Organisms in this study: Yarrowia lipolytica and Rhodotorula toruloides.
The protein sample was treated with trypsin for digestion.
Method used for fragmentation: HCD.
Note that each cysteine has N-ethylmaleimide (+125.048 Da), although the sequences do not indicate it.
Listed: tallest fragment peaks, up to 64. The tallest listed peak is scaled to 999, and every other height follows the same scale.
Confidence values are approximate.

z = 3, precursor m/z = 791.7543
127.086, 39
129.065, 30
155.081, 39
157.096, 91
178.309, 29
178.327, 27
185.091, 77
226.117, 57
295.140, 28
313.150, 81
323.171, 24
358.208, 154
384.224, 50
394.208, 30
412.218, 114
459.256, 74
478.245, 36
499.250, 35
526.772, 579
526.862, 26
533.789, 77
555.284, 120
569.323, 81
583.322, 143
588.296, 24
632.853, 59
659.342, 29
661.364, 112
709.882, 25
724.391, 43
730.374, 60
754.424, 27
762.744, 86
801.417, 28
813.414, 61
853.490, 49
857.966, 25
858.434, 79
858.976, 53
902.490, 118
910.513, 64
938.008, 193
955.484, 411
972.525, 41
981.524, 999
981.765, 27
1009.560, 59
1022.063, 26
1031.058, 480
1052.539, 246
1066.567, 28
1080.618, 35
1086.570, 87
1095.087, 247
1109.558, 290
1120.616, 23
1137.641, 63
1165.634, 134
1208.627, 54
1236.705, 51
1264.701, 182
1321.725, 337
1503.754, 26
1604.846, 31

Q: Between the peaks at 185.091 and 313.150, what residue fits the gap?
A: The residue matching the gap of 128.059 is glutamine (Q), residue mass 128.059.

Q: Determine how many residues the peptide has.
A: 25 amino acid residues.

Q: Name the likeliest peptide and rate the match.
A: SPQVSASRPVGVVGPPGAAAETPNK
Certainty: 0.99

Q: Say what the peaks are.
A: 127.086 int GP-CO; 129.065 int GA; 155.081 int GP; 157.096 a2; 185.091 b2; 226.117 int PQ; 295.140 b3-H2O; 313.150 b3; 323.171 int PPGA; 358.208 y3; 384.224 a4; 394.208 b4-H2O; 412.218 b4; 459.256 y4; 478.245 y10²⁺; 499.250 b5; 526.772 y11²⁺; 533.789 b11²⁺; 555.284 y12²⁺; 583.322 b12²⁺; 588.296 y5; 632.853 b13²⁺; 659.342 y6; 661.364 b14²⁺; 730.374 y7; 762.744 y24³⁺; 801.417 y8; 813.414 b8; 857.966 b19²⁺; 858.434 y9; 858.976 y18²⁺; 902.490 y19²⁺; 938.008 y20²⁺; 955.484 y10; 972.525 y21-H2O²⁺; 981.524 y21²⁺; 1022.063 y22-H2O²⁺; 1031.058 y22²⁺; 1052.539 y11; 1066.567 b11; 1086.570 y23-NH3²⁺; 1095.087 y23²⁺; 1109.558 y12; 1137.641 a12; 1165.634 b12; 1208.627 y13; 1236.705 a13; 1264.701 b13; 1321.725 b14